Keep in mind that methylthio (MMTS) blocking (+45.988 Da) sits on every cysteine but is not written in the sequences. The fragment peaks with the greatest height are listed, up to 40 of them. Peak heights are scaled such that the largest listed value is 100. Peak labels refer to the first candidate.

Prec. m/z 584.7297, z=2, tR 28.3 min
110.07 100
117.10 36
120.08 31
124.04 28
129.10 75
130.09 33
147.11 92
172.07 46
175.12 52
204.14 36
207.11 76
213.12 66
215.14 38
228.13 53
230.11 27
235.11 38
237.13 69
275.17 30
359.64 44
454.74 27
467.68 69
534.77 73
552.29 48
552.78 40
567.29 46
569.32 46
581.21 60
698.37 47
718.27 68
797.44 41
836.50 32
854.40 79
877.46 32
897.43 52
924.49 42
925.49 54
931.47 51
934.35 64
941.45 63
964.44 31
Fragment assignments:
y1+ +R 175.12
y5+ 581.21
y6+ +H 718.27
y6++ 359.64
y8+ +SE 934.35
y8++ 467.68
b2+ +SF 235.11
a2+ 207.11
imm. H 110.07
imm. F 120.08
Peptide matches: {"SFSEHAECGR": 0.90}
Mods: only the fixed ones
Chemical formula: C46H69N15O17S2
Calculated mass: 1167.4437 Da
Bond coverage: 4 of 9
Source protein: N-terminal asparagine amidase (Ntan1, A0ABK0L785)
Location: 118-127
Precursor neutral mass: 1167.445 Da
Order not shown by the fragments: S1-F2, S3-E4, A6-G9

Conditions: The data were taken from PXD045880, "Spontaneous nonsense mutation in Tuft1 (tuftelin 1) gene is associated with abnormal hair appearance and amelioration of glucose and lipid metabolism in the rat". The material is from Rattus norvegicus. Conditions of this sample: strain: BXH6 recombinant inbred; material: liver; genotype: Tuft1 nonsense mutant. The protein sample was treated with trypsin for digestion. The measurements used Orbitrap Exploris 480 as the mass spectrometer and HCD for fragmentation.